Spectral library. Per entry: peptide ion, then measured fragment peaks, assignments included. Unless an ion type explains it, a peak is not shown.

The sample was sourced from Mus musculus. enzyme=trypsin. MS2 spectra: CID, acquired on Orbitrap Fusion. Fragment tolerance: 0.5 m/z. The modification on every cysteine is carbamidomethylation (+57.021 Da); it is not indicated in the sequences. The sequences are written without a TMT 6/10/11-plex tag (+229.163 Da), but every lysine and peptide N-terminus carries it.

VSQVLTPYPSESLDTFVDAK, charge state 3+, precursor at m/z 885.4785
mass_to_charge 376.39; intensity 294; ann y1
mass_to_charge 447.40; intensity 214; ann y2
mass_to_charge 562.42; intensity 508; ann y3
mass_to_charge 563.36; intensity 59; ann y3 M+1
mass_to_charge 643.50; intensity 172; ann b4
mass_to_charge 661.42; intensity 608; ann y4
mass_to_charge 756.47; intensity 285; ann b5
mass_to_charge 757.51; intensity 68; ann b5 M+1
mass_to_charge 769.36; intensity 205; ann y12++
mass_to_charge 807.14; intensity 78; ann b13-H2O++
mass_to_charge 808.62; intensity 107; ann y5
mass_to_charge 857.67; intensity 914; ann b6
mass_to_charge 858.52; intensity 133; ann b6 M+1
mass_to_charge 873.58; intensity 70; ann b14++
mass_to_charge 909.74; intensity 83; ann y6
mass_to_charge 924.48; intensity 136; ann b15++
mass_to_charge 950.44; intensity 89; ann y15++
mass_to_charge 988.65; intensity 999; ann b16-H2O++
mass_to_charge 1024.80; intensity 101; ann y7
mass_to_charge 1047.47; intensity 331; ann b17++
mass_to_charge 1117.90; intensity 561; ann b8
mass_to_charge 1118.93; intensity 71; ann b8 M+1
mass_to_charge 1137.82; intensity 104; ann y8
mass_to_charge 1138.71; intensity 77; ann y8 M+1
mass_to_charge 1140.05; intensity 178; ann b19++
mass_to_charge 1224.71; intensity 120; ann y9
Confidence in the match: 99%